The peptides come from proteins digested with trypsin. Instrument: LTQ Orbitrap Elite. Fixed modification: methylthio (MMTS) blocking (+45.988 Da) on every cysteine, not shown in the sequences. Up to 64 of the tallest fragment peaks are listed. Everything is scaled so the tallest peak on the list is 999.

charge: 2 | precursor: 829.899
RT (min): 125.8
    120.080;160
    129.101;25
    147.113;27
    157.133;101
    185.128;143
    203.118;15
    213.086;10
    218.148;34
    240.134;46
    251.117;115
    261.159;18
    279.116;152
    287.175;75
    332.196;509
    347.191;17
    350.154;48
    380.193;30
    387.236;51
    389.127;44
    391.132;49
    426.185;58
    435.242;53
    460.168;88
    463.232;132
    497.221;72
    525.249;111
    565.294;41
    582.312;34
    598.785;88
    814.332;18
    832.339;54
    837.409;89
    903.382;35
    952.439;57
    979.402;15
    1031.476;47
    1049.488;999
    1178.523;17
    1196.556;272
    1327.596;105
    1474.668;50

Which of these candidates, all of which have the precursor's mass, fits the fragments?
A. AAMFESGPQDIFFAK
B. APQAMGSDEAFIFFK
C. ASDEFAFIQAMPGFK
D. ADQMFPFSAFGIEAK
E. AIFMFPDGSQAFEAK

Answer: E, AIFMFPDGSQAFEAK. Ion types: b and y; matched: 2 for A, 1 for B, 1 for C, 3 for D and 15 for E.

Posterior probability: 99%
Labelled peaks:
120.080	F immonium
129.101	y1-H2O
147.113	y1
157.133	a2
185.128	b2
213.086	internal PD
218.148	y2
261.159	internal IF
279.116	internal FM
332.196	b3
347.191	y3
426.185	internal FMF
435.242	a4
463.232	b4
525.249	y10++
565.294	y5
598.785	y11++
837.409	y8
952.439	y9
1031.476	y10-H2O
1049.488	y10
1196.556	y11
1327.596	y12
1474.668	y13